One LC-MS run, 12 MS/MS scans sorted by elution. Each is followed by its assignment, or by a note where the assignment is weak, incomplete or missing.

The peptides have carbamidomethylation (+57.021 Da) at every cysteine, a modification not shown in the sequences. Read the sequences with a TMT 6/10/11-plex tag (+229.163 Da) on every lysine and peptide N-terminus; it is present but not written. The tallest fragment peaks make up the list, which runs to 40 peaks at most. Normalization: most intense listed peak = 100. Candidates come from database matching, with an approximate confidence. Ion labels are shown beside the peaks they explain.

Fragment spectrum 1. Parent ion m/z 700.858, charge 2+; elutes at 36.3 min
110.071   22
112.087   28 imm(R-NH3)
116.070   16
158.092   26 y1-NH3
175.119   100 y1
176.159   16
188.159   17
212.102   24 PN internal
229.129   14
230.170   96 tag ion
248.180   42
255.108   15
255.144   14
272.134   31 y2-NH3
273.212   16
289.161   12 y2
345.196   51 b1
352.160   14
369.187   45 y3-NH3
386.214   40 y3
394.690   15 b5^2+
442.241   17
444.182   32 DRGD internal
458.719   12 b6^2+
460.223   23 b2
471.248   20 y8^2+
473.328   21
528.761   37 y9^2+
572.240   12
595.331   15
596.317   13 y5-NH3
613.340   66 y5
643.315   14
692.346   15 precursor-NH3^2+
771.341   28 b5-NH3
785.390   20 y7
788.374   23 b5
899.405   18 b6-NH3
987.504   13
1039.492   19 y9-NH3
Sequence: N[Deamidated]DRGDQVPNR (0.99)
Formula: C53[13C]4H94N19[15N]O21 | Matched intensity: 74%

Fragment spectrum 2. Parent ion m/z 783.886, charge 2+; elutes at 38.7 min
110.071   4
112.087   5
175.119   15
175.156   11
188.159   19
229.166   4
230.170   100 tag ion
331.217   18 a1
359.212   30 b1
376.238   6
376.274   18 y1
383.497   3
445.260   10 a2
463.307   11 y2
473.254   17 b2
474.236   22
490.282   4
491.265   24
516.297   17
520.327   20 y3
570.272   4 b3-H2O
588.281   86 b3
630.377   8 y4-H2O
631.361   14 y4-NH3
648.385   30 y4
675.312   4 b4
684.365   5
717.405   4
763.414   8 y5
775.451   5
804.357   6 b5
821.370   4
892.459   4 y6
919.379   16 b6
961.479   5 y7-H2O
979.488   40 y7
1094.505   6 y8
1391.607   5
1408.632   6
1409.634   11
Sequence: ENN[Deamidated]SEDQGSK (0.99)
Formula: C57[13C]8H105N15[15N]2O27 | Matched intensity: 72%

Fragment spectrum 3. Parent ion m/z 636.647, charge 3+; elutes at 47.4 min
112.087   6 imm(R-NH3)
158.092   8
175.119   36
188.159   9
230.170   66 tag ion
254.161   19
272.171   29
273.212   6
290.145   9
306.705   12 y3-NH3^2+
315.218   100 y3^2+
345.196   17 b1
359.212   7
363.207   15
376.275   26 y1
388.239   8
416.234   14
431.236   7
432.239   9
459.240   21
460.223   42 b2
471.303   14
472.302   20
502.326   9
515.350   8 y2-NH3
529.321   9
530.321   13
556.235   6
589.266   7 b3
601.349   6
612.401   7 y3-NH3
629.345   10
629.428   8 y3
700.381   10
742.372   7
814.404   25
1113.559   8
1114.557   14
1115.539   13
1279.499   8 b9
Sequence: DN[Deamidated]EEETTDDPRK (0.55)

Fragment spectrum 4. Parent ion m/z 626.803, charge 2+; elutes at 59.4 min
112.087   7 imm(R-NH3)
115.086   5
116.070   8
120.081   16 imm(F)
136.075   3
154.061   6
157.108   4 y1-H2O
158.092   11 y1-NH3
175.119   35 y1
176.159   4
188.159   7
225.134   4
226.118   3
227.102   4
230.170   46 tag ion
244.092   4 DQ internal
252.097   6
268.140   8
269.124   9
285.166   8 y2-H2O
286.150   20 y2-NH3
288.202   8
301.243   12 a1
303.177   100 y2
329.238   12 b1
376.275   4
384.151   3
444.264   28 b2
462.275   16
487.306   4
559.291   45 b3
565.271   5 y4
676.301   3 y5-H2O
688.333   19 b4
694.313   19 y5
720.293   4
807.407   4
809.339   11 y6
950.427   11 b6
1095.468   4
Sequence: VDN[Deamidated]EFDQR (0.99)
Formula: C50[13C]4H82N13[15N]O20 | Matched intensity: 79%

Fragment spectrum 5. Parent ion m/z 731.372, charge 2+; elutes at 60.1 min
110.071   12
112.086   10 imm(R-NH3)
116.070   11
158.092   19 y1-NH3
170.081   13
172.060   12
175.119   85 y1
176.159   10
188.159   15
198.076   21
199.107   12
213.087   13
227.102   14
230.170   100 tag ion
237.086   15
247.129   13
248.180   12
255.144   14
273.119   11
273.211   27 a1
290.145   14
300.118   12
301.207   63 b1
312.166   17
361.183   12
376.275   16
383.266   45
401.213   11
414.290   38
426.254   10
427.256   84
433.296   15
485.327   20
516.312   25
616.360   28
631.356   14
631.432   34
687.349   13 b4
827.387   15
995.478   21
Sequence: AQQ[Deamidated]ELEEQTR (0.20); alternatively AQ[Deamidated]QELEEQTR (0.15)

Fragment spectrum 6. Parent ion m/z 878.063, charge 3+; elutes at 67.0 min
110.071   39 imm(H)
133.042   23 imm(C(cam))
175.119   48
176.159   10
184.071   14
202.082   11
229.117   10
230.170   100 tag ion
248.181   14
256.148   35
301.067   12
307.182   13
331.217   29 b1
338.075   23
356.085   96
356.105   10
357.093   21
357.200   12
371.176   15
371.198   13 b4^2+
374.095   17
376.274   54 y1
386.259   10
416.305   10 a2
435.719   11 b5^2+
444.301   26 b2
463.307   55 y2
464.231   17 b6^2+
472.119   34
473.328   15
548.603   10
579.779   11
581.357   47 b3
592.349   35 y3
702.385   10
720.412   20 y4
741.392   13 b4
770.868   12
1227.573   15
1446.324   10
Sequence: TLHCEGT[Phospho]EINSDDEQESK at M+2 (0.55); alternatively TLHCEGTEINS[Phospho]DDEQESK at M+2 (0.45)

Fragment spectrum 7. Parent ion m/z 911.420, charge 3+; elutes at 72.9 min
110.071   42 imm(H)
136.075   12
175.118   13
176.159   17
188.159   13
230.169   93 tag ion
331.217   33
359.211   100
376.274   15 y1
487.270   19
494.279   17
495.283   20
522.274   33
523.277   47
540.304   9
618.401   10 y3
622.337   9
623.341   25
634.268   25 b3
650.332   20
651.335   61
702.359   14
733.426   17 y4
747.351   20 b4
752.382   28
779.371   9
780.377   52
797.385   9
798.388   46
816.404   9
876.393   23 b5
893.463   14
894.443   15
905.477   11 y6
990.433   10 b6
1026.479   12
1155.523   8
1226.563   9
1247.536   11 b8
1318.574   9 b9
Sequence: DCELENQEAHEQDGN[Deamidated]DELK (0.90); alternatively DCELENQEAHEQDGNDELK at M+1 (0.05)
Formula: C105[13C]8H176N28[15N]2O46S | Matched intensity: 30%

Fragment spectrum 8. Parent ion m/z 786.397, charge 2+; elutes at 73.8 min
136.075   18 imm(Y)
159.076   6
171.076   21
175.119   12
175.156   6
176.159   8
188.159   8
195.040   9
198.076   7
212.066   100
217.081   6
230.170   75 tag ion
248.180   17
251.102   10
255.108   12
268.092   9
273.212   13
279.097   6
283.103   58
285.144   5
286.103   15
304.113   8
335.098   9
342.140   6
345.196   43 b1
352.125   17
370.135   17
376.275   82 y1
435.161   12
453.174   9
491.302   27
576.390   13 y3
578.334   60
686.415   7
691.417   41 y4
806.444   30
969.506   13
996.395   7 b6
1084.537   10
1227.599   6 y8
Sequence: N[Deamidated]YEDEDSLK (0.95)
Formula: C62[13C]8H108N12[15N]2O26 | Matched intensity: 34%

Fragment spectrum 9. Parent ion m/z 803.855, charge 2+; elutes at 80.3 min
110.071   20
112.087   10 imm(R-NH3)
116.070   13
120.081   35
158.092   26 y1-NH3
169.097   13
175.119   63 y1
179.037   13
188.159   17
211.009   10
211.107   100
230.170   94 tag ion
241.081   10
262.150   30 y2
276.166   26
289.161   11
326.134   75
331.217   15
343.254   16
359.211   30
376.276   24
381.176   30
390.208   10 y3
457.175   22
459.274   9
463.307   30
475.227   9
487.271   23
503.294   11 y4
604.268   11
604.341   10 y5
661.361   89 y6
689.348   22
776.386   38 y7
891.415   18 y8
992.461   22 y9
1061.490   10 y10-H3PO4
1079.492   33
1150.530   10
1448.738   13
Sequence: M[Oxidation]AS[Phospho]TDDGTLQSR (0.95)
Formula: C57[13C]4H105N17[15N]O28PS | Matched intensity: 40%

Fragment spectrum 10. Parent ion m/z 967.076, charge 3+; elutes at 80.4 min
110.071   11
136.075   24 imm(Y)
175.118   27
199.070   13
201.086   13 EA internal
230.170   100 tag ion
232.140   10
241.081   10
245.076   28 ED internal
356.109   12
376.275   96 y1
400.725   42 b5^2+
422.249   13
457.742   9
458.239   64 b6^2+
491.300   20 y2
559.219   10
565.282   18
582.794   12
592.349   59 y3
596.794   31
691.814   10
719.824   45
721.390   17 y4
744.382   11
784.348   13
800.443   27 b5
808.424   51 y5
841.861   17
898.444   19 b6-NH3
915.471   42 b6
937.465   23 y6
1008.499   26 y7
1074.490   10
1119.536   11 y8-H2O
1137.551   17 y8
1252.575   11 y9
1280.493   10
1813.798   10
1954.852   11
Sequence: LRGEDDY[Phospho]NMDEN[Deamidated]EAESETDK (0.85)
Formula: C109[13C]8H182N27[15N]2O52PS | Matched intensity: 69%

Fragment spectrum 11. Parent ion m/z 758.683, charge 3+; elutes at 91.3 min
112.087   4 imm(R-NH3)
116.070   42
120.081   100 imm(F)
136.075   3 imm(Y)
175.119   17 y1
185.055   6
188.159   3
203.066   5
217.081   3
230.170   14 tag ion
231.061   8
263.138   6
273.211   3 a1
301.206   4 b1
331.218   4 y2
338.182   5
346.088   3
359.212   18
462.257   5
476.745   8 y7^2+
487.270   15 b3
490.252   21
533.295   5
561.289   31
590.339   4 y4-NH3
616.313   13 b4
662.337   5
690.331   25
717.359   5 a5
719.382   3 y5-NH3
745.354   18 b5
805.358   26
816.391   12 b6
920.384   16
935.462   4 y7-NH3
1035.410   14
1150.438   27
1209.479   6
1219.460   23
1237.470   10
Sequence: AADEEAFEDN[Deamidated]SEEYIRR (0.95)
Formula: C93[13C]4H145N24[15N]O38 | Matched intensity: 43%

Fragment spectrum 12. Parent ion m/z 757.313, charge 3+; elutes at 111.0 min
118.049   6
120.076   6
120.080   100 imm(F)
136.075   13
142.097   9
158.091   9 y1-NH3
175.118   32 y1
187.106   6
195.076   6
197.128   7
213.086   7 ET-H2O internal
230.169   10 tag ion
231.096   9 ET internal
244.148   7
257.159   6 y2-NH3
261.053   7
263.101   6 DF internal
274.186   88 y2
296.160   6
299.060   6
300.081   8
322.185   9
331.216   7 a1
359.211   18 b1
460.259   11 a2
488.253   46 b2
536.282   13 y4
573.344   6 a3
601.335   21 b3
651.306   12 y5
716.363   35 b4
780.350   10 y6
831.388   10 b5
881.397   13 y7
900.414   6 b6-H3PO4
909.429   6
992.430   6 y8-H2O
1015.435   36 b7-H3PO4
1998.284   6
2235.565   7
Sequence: EELDDS[Phospho]DFETEDFDVR (0.99)
Formula: C90[13C]4H138N20[15N]O42P | Matched intensity: 82%

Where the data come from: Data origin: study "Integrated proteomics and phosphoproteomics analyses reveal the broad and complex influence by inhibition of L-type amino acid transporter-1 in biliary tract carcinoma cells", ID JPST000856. The sample was obtained from Homo sapiens. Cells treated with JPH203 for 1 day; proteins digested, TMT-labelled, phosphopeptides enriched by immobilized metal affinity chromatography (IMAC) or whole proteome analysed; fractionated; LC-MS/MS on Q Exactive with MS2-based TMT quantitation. For digestion, trypsin was used. Acquisition instrument: Q Exactive.